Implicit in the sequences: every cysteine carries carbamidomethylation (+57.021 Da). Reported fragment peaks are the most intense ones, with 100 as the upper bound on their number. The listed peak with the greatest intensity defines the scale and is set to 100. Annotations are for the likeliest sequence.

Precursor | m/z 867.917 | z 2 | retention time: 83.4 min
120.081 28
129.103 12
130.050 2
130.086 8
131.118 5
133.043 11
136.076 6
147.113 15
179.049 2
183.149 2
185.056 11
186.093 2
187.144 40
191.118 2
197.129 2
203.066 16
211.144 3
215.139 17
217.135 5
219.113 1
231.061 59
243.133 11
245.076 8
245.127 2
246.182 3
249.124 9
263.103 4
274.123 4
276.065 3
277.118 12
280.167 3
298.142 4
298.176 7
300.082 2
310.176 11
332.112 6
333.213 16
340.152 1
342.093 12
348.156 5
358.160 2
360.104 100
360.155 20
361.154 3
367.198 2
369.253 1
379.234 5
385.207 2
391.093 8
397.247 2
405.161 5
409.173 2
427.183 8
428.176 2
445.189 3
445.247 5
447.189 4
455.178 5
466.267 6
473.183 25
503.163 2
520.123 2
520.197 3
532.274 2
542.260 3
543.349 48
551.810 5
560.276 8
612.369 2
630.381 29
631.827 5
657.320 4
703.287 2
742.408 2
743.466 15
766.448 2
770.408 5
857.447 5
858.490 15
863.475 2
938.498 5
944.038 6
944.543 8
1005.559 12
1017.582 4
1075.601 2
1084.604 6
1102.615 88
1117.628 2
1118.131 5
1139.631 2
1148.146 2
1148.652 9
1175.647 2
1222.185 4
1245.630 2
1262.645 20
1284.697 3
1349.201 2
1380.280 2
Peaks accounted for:
ion	m/z
imm(F)	120.08
y1-18	129.10
y1-17	130.09
imm(C(cam))	133.04
y1	147.11
int(PI-28)	183.15
a2	203.07
int(PI)	211.14
int(EL-28)	215.14
int(PF-28)	217.14
b2	231.06
int(EL)	243.13
int(DE)	245.08
int(PF)	245.13
y2	246.18
int(FD)	263.10
int(LC)	274.12
int(ISP-18)	280.17
int(ISP)	298.18
a3	332.11
y3	333.21
int(DEL-18)	340.15
b3-18	342.09
int(DEL)	358.16
b3	360.10
int(PFD)	360.16
int(SPIS)	385.21
int(PISV)	397.25
int(CPF)	405.16
a4	445.19
b4-18	455.18
b4	473.18
y5	543.35
y10^2	551.81
int(PFDIS)	560.28
y6-18	612.37
y6	630.38
y11^2	631.83
int(PFDISP)	657.32
y7	743.47
y8	858.49
y9	1005.56
y10-18	1084.60
y10	1102.62
y11	1262.65
Possible sequences:
1. DDELCPFDISPISVK (confidence 99%)
PTMs: only the fixed ones; Calculated mass: 1733.8182 Da; Bonds covered: 12 of 14; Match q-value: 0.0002; Protein match: Alpha-macroglobulin-like TED domain-containing protein (DPMN_022714, A0A9D4NPS0); Protein positions: 144-158; Protein's organism: Dreissena polymorpha; Neutral mass: 1733.819 Da; Residues whose order the peaks leave open: P11-I12

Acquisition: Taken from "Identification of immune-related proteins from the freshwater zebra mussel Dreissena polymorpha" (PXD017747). The sample material stems from Dreissena polymorpha. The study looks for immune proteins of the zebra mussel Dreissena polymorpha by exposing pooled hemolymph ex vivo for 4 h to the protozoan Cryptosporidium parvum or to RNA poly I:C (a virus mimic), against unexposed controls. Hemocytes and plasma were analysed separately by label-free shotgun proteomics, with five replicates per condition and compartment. The protease here was trypsin. Run on Q Exactive HF.